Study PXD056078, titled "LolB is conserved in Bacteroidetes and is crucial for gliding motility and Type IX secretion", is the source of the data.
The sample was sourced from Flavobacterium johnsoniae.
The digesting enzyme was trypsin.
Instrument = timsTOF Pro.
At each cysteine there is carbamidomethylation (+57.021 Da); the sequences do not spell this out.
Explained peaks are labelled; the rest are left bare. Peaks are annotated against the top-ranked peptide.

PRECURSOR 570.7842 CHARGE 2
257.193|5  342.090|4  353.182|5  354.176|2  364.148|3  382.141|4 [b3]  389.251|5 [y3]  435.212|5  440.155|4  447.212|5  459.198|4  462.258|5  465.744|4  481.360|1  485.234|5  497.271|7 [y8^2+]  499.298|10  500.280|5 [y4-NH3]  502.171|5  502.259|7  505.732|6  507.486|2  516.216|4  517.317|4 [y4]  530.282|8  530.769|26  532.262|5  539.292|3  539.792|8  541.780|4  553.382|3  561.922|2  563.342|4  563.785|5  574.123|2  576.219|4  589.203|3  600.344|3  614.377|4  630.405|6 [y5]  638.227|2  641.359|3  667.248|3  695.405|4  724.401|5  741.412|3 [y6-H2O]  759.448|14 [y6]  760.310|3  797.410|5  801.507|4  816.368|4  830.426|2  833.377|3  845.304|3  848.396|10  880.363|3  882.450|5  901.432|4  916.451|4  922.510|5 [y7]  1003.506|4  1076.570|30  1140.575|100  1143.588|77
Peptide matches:
  M(+15.99)AYEIQNKK | 0.90
Chemical formula: C49H81N13O16S
Precursor mass error: -9.3 ppm
Explained intensity: 11%
Cleavages seen: 6 of 8
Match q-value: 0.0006
Protein match: Small ribosomal subunit protein bS6 (rpsF, A5FE77)
Protein's organism: Flavobacterium johnsoniae
Observed mass: 1139.554 Da
Order taken from the database: N7-K9